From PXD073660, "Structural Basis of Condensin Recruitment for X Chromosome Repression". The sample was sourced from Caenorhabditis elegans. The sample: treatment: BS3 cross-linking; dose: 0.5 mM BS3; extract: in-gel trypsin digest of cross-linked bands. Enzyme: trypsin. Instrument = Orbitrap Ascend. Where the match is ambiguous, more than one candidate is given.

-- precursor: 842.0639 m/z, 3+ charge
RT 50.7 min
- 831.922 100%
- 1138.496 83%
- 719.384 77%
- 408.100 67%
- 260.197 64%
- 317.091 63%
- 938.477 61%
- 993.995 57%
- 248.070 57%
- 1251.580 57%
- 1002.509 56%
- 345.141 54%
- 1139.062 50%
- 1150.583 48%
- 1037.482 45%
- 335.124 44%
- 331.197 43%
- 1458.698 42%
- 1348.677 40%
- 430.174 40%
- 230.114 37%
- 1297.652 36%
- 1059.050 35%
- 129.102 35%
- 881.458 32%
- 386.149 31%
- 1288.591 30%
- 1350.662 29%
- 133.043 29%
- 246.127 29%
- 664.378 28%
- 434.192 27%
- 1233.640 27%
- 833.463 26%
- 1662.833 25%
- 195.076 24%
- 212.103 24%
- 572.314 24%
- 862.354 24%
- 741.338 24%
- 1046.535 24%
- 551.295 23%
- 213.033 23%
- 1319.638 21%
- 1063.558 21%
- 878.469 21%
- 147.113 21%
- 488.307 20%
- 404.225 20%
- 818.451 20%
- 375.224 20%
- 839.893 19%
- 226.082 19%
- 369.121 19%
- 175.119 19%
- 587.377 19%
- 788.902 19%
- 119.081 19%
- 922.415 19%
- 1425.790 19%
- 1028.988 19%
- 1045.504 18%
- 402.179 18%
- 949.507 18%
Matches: {"SC[+57.0215]C[+57.0215]IQNVSNLDTC[+57.0215]EAK[+57.0215]VLDIK": "tentative", "SC[+57.0215]C[+57.0215]IQNVSNLDTC[+57.0215]E[+57.0215]AKVLDIK": "doubtful"}
These differ only in where the modification sits.
Identified fragments for the first candidate:
| m/z | ion |
|---|---|
| 147.113 | y1 |
| 260.197 | y2 |
| 375.224 | y3 |
| 488.307 | y4 |
| 587.377 | y5 |
| 1233.640 | y10 |
| 1348.677 | y11 |
| 1662.833 | y14 |
| 831.922 | y14++ |
| 881.458 | y15++ |
| 938.477 | y16++ |
| 1002.509 | y17++ |
| 1059.050 | y18++ |
| 1139.062 | y19++ |
| 248.070 | b2 |
| 408.100 | b3 |
| 862.354 | b7 |
| 129.102 | y1-H2O |
| 993.995 | y17-NH3++ |
| 402.179 | int C[+57.0215]IQ |
| 133.043 | imm. C(cam) |